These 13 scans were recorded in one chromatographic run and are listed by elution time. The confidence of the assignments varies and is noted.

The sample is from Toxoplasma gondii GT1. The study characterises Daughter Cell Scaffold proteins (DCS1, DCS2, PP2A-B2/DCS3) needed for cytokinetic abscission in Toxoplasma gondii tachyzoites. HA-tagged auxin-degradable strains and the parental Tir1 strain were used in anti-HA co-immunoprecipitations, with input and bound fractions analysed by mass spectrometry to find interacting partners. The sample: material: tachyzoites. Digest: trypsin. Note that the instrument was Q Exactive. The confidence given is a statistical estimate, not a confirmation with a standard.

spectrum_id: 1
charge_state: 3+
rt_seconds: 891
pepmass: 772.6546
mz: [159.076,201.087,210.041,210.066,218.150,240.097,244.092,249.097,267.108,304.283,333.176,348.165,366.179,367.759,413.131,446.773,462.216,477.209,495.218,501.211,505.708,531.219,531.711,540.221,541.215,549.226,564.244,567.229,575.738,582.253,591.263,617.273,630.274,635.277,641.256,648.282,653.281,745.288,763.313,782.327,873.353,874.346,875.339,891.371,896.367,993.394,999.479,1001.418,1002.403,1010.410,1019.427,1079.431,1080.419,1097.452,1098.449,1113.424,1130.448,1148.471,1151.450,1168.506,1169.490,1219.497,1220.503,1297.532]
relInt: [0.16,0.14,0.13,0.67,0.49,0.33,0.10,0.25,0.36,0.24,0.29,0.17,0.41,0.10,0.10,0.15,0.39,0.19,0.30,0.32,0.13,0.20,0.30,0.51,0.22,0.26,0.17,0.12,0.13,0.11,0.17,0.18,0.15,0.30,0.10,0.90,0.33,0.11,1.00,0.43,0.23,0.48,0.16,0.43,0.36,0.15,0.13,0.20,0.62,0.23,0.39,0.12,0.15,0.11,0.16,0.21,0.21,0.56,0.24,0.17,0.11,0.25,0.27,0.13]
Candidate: no peptide assigned

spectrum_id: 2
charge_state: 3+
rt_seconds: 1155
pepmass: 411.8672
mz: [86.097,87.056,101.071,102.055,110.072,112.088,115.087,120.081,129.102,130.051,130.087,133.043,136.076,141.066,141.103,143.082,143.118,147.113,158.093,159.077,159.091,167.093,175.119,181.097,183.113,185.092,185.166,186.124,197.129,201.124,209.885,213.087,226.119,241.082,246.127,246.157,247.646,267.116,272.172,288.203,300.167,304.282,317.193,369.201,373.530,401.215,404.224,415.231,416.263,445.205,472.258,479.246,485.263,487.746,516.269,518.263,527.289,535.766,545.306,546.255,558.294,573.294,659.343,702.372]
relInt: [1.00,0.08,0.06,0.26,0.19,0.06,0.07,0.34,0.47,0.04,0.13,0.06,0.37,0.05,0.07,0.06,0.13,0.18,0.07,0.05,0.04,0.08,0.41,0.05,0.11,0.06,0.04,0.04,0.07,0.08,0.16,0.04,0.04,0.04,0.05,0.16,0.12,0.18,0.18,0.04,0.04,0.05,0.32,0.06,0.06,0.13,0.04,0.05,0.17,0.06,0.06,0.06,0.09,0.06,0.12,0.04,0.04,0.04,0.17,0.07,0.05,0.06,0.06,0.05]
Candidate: unknown

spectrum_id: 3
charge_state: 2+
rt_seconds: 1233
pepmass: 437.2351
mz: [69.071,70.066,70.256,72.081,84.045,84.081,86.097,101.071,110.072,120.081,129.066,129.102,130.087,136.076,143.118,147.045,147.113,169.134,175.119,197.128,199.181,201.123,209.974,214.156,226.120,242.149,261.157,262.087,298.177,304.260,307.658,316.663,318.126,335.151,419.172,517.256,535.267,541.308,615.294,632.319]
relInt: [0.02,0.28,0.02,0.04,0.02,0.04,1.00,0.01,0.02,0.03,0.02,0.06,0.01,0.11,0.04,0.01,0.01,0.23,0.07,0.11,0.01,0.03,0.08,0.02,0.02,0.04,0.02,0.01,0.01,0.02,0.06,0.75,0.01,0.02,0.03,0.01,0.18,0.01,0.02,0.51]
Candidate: AGIPVTC(+57.02)R
Certainty: fair, 75%
Other contenders: n/a
Interpreted peaks: 175.12: y1; 335.15: y2; 535.27: y4; 632.32: y5; 316.66: y5^2; 129.07: b2; 242.15: b3; 318.13: y2-17; 419.17: y3-17; 517.26: y4-18; 615.29: y5-17; 307.66: y5-18^2; 101.07: a2; 214.16: a3; 169.13: int. PV-28; 197.13: int. PV; 201.12: int. VT; 262.09: int. TC(+57.02); 298.18: int. PVT; 70.07: imm. P; 72.08: imm. V; 86.10: imm. L/I

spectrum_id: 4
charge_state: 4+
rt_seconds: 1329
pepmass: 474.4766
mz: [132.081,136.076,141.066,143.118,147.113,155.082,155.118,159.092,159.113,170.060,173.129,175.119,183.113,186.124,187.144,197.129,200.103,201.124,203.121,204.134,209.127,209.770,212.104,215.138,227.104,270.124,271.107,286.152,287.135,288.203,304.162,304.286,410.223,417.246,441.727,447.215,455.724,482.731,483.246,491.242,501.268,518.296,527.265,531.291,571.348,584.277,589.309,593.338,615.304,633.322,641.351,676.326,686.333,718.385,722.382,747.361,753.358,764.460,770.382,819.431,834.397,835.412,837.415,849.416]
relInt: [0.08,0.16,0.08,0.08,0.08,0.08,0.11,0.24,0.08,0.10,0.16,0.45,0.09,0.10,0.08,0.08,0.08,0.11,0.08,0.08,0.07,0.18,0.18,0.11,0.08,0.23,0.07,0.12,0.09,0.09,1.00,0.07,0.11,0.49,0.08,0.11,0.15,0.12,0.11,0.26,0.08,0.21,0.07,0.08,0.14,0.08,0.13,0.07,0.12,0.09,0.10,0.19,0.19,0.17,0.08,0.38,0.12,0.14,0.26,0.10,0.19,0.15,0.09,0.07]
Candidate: unknown

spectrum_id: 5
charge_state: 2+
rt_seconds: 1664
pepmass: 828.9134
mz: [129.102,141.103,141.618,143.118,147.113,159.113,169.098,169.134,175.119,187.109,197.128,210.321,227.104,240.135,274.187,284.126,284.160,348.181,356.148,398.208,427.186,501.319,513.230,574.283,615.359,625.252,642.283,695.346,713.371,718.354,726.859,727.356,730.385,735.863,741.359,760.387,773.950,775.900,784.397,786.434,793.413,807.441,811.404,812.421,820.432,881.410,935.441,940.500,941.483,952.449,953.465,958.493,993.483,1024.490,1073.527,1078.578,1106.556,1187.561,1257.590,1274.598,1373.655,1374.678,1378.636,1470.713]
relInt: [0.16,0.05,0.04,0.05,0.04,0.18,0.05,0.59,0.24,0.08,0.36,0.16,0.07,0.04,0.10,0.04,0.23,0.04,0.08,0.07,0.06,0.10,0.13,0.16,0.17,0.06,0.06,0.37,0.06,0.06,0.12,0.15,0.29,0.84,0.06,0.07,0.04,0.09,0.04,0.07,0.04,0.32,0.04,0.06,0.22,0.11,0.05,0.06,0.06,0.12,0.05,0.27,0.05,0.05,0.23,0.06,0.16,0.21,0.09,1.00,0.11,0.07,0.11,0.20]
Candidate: unidentified

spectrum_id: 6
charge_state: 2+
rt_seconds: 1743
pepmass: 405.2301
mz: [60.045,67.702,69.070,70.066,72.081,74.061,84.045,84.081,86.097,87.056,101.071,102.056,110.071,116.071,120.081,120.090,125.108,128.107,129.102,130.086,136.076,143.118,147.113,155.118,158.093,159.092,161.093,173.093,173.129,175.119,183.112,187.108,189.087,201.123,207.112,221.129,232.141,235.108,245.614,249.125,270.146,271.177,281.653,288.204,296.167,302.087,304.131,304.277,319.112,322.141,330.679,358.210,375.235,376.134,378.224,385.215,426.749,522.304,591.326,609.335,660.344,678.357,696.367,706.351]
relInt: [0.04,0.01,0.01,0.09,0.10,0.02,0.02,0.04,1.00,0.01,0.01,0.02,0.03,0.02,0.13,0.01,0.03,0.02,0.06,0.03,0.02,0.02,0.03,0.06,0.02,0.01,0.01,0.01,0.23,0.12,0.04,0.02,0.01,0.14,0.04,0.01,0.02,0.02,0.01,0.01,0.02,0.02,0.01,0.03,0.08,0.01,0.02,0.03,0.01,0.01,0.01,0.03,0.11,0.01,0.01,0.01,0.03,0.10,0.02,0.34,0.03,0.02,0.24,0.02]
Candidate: LSSFSLR
Certainty: firm, 98%
Other contenders: n/a
Monoisotopic mass: 808.4443 Da
Share of listed intensity explained: 74%
Interpreted peaks: 175.12: y1; 288.20: y2; 375.24: y3; 522.30: y4; 609.34: y5; 696.37: y6; 201.12: b2; 158.09: y1-17; 271.18: y2-17; 358.21: y3-17; 591.33: y5-18; 296.17: y5-18^2; 678.36: y6-18; 183.11: b2-18; 270.15: b3-18; 173.13: a2; 207.11: int. SF-28; 235.11: int. SF; 304.13: int. SSF-18; 322.14: int. SSF; 60.05: imm. S; 86.10: imm. L/I; 120.08: imm. F

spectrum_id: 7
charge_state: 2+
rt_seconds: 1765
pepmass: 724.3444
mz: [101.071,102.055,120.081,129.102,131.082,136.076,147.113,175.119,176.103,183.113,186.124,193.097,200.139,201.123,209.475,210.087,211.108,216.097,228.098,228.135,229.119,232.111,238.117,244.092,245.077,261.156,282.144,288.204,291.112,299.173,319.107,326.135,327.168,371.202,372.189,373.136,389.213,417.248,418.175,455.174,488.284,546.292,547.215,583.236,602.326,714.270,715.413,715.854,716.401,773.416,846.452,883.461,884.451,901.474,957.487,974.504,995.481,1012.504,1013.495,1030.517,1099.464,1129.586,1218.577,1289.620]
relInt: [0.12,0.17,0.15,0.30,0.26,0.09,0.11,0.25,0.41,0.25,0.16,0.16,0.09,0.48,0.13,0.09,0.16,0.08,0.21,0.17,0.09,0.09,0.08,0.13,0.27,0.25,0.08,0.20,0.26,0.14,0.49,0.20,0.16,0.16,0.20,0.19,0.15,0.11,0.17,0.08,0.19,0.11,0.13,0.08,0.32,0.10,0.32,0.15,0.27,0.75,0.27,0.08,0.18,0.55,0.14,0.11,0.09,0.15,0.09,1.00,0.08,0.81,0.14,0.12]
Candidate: no confident match

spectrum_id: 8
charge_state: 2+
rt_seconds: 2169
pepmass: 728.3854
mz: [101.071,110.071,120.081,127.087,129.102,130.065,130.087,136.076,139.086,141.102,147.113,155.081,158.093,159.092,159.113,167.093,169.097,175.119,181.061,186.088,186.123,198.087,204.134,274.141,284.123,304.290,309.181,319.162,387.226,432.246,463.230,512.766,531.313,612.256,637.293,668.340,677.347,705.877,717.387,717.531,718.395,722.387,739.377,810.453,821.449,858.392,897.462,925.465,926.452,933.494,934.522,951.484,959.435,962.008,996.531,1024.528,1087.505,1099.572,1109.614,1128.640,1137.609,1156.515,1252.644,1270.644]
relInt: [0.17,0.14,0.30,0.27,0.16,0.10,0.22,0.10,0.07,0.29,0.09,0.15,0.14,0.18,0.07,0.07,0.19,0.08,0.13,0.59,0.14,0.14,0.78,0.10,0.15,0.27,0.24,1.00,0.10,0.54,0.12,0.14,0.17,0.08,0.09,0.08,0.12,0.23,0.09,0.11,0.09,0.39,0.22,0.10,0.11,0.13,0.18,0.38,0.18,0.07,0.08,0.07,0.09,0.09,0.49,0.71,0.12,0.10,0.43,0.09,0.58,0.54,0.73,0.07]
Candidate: unassigned

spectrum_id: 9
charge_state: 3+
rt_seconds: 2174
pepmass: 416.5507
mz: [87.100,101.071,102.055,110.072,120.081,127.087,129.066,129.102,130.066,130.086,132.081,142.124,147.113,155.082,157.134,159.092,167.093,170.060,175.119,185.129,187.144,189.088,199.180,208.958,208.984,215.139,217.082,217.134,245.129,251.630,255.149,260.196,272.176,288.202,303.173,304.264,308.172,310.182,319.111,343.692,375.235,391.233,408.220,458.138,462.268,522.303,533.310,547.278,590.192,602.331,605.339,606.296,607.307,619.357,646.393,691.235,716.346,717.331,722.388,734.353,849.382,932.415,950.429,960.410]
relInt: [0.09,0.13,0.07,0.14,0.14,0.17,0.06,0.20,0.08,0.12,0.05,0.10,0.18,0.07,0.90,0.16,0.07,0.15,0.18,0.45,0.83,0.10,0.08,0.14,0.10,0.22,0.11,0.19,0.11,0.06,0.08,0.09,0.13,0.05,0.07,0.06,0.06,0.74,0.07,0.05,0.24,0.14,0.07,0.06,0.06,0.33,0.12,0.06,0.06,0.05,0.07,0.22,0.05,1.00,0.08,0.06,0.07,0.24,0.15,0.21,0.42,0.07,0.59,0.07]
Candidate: not identified

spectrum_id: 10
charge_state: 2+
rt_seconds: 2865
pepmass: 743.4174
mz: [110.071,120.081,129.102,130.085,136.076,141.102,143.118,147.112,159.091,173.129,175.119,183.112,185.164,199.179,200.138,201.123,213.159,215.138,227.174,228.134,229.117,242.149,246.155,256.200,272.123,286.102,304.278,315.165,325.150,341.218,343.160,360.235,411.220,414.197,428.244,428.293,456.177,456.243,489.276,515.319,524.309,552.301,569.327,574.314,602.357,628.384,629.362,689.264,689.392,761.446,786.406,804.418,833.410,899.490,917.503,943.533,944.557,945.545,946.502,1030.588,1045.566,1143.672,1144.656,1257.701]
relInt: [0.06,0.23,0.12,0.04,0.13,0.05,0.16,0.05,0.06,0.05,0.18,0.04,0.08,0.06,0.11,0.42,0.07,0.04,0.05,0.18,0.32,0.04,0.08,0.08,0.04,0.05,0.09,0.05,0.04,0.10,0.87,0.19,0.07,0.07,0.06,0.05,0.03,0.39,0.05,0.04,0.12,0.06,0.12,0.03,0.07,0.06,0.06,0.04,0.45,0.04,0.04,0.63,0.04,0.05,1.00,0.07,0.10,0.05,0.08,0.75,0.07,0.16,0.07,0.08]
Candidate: unassigned

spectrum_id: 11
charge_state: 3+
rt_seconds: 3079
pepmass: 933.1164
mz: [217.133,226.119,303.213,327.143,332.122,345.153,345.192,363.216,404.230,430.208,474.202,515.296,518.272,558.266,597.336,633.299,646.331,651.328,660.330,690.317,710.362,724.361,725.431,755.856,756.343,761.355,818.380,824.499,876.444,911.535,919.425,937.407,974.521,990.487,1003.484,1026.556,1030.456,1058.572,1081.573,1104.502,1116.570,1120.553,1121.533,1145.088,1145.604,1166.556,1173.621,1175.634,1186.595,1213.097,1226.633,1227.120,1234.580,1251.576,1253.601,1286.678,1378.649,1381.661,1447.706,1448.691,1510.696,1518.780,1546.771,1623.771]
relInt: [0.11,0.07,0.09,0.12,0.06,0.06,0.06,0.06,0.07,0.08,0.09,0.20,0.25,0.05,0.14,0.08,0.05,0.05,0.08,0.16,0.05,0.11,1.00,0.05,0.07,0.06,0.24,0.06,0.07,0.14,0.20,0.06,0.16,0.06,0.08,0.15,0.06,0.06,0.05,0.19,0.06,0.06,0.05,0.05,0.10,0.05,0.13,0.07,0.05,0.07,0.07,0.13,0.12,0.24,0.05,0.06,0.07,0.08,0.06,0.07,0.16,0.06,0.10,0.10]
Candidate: no confident match

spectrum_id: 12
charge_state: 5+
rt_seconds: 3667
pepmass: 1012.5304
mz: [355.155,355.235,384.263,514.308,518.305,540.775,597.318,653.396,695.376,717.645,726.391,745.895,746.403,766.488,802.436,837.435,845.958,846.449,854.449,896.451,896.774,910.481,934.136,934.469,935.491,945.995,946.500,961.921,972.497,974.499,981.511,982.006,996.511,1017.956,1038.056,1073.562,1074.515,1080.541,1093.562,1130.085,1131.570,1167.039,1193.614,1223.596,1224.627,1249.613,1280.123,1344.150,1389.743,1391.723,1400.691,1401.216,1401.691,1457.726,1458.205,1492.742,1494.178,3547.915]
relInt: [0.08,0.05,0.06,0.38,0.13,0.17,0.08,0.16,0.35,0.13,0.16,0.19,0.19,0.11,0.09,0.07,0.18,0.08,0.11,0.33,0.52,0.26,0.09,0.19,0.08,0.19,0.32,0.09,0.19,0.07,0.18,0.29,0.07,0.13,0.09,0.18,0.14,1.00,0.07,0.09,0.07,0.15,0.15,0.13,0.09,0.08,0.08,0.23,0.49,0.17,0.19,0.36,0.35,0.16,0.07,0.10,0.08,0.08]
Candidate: unassigned

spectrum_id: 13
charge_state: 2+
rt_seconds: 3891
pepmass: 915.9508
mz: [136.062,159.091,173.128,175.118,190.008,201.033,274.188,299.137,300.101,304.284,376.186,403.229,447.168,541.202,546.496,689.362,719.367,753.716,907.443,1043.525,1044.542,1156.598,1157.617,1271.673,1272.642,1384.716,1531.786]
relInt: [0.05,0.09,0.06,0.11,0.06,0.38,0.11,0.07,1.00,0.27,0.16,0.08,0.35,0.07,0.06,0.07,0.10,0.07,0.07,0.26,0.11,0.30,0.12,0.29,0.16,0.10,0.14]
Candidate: not identified